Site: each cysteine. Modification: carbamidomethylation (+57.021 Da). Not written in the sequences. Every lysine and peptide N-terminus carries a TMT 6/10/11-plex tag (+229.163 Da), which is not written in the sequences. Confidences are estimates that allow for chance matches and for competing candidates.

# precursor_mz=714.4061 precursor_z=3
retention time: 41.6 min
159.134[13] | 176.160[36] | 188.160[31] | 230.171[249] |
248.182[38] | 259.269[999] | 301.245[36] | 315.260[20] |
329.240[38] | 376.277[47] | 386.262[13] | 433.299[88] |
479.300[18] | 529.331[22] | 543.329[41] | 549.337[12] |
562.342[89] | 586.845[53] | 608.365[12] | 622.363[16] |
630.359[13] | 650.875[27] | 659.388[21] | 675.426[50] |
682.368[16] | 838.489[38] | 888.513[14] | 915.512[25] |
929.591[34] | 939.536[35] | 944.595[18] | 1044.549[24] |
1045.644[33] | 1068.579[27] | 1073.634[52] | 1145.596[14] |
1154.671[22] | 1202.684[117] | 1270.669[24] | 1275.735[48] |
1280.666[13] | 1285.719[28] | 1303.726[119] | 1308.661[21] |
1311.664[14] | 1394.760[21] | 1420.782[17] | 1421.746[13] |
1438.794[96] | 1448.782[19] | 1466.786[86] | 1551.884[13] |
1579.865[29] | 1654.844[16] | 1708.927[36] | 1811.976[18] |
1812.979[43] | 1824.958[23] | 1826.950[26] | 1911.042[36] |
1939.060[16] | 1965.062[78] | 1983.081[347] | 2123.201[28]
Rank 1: VGSKNEETYIEGK (confidence 0.99)
Molecular formula: C86[13C]12H160N19[15N]3O30 | Theoretical neutral mass: 2140.1984 Da | Share of listed intensity explained: 40% | Backbone bonds with an ion: 11 of 12
Assignments: cleaved tag = 230.171 | a1 = 301.245 | b1 = 329.240 | y1 = 376.277 | b2 = 386.262 | y2 = 433.299 | y3 = 562.342 | y4 = 675.426 | y5 = 838.489 | y6 = 939.536 | b5 = 944.595 | a6 = 1045.644 | y7 = 1068.579 | b6 = 1073.634 | b7 = 1202.684 | a8 = 1275.735 | b8-18 = 1285.719 | b8 = 1303.726 | y9 = 1311.664 | a9 = 1438.794 | b9-18 = 1448.782 | b9 = 1466.786 | a10 = 1551.884 | b10 = 1579.865 | b11 = 1708.927 | y12 = 1812.979

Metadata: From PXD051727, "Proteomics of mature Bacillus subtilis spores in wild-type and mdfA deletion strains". Taxonomy: Bacillus subtilis PY79. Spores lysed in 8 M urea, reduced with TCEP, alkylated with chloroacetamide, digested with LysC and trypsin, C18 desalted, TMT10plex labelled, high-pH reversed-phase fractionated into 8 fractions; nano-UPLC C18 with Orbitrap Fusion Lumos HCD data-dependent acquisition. Conditions of this sample: strain: PY79; material: mature spores; extract: high pH reversed-phase peptide fraction; fraction: 4. Proteolysis was carried out with trypsin.